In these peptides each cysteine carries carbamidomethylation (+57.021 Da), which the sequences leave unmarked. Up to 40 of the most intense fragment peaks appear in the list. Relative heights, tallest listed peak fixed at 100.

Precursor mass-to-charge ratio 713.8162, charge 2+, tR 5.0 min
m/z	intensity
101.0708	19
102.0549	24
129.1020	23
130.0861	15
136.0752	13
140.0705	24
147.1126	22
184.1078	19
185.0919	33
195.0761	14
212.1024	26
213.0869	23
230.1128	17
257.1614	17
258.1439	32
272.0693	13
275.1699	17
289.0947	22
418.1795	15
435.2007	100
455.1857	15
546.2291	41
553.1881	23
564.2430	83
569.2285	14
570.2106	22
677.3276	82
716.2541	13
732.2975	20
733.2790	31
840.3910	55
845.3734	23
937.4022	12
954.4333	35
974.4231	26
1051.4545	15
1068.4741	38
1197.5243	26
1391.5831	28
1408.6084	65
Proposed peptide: QTENNYLECQK, confident
PTMs: only the fixed ones | Precursor error: -1.1 ppm
Assigned peaks: {"a_1": 101.0708, "imm(E)": 102.0549, "y_1-H2O": 129.1020, "y_1-NH3": 130.0861, "imm(Y)": 136.0752, "y_1": 147.1126, "b_2-H2O": 212.1024, "b_2-NH3": 213.0869, "b_2": 230.1128, "y_2-H2O": 257.1614, "y_2-NH3": 258.1439, "y_2": 275.1699, "int. CQ": 289.0947, "y_3": 435.2007, "b_4-H2O": 455.1857, "y_4-H2O": 546.2291, "y_4": 564.2430, "b_5-H2O": 569.2285, "b_5-NH3": 570.2106, "y_5": 677.3276, "b_6-H2O": 732.2975, "b_6-NH3": 733.2790, "y_6": 840.3910, "b_7-H2O": 845.3734, "y_7-NH3": 937.4022, "y_7": 954.4333, "b_8-H2O": 974.4231, "y_8-NH3": 1051.4545, "y_8": 1068.4741, "y_9": 1197.5243}

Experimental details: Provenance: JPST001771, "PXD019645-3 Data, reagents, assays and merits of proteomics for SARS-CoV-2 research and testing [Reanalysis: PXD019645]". Experimental condition: material: cells. The proteins had been digested by trypsin. MS instrument: Orbitrap Fusion Lumos.